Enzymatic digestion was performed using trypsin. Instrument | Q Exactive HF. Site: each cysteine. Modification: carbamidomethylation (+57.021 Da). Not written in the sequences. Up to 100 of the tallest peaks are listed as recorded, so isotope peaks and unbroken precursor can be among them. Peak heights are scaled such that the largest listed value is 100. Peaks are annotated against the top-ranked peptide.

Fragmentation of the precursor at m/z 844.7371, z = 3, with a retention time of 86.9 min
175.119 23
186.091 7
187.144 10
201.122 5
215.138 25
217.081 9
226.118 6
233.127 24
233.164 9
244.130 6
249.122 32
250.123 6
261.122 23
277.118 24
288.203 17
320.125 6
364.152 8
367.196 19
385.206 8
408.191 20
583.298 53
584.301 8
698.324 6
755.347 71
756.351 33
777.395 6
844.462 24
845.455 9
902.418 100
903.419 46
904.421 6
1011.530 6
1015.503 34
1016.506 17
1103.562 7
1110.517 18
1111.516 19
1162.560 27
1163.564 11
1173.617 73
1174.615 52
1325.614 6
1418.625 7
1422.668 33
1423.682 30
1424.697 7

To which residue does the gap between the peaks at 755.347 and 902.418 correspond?
The gap comes to 147.071. The residue that fits is phenylalanine (F), residue mass 147.068.

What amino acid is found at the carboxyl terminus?
R = arginine.

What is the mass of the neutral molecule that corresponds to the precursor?
2531.189 Da, i.e. (m/z − 1.00728) × 3.

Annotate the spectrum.
175.119 -> y1; 583.298 -> y4; 698.324 -> y5; 755.347 -> y6; 902.418 -> y7; 1015.503 -> y8; 1162.560 -> y9; 1325.614 -> y10; 1422.668 -> y11; 277.118 -> b2; 1110.517 -> b9; 249.122 -> a2; 217.081 -> internal TD; 233.127 -> internal PY-28; 244.130 -> internal DK; 261.122 -> internal PY; 320.125 -> internal FGD; 408.191 -> internal PYF; 250.123 -> a2 M+1; 584.301 -> y4 M+1; 756.351 -> y6 M+1; 903.419 -> y7 M+1; 904.421 -> y7 M+2; 1016.506 -> y8 M+1; 1111.516 -> b9 M+1; 1163.564 -> y9 M+1; 1423.682 -> y11 M+1; 1424.697 -> y11 M+2

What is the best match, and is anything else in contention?
1) FETDQFDKVPYFIFGDFNFR	very high